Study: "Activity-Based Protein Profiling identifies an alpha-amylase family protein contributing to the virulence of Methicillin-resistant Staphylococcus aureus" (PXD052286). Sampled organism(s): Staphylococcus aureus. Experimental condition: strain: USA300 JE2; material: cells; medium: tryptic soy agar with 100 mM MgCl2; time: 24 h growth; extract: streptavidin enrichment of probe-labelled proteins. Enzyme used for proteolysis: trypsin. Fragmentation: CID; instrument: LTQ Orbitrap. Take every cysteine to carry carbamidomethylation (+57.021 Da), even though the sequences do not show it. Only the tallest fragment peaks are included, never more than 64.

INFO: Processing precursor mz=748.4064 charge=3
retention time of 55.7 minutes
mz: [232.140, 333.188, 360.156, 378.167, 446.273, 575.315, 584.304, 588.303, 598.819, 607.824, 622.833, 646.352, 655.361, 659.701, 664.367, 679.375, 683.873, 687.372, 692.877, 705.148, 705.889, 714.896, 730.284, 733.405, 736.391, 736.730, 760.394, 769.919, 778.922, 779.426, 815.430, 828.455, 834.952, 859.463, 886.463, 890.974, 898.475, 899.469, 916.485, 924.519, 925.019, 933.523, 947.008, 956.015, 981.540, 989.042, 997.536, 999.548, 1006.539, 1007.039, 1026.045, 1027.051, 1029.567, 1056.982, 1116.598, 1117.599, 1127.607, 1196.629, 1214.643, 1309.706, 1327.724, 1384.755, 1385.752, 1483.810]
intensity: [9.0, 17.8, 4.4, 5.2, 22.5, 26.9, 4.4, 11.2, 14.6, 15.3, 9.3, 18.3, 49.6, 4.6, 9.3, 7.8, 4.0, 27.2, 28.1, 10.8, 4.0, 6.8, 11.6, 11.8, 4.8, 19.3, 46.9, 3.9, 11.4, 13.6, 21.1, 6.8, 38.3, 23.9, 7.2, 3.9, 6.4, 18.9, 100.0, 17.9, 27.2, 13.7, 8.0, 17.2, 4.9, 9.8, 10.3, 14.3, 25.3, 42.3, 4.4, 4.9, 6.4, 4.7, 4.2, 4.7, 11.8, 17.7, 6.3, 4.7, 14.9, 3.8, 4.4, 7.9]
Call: FTEPIVQALQSLGVNAELTGR (prob. 0.99)
Molecular formula: C99H163N27O32
Calculated monoisotopic mass: 2242.1957 Da
Intensity explained: 62%
Bonds covered: 16 of 20
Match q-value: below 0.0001
Organism: Staphylococcus aureus
Precursor neutral mass: 2242.197 Da
Matched peaks: y2 +GR at 232.140, y3 +T at 333.188, y4 +L at 446.273, y5 +E at 575.315, y6 +A at 646.352, y7 +N at 760.394, y8 +V at 859.463, y9 +G at 916.485, y10 +L at 1029.567, y11 +S at 1116.598, y12++ +Q at 622.833, y13++ +L at 679.375, y14++ +A at 714.896, y15++ +Q at 778.922, y16++ +V at 828.455, y18++ +PI at 933.523, b3 +FTE at 378.167, b5 +PI at 588.303, b6 +V at 687.372, b7 +Q at 815.430, b8 +A at 886.463, b9 +L at 999.548, b10 +Q at 1127.607, b11 +S at 1214.643, b12 +L at 1327.724, b13 +G at 1384.755, b14 +V at 1483.810, y9-H2O at 898.475, y14-H2O++ at 705.889, y15-H2O++ at 769.919, y18-H2O++ at 924.519, y18-NH3++ at 925.019, y19-H2O++ at 989.042, b3-H2O at 360.156, b9-H2O at 981.540, b11-H2O at 1196.629, b12-H2O at 1309.706, y15++ M+1 at 779.426, y11 M+1 at 1117.599, b13 M+1 at 1385.752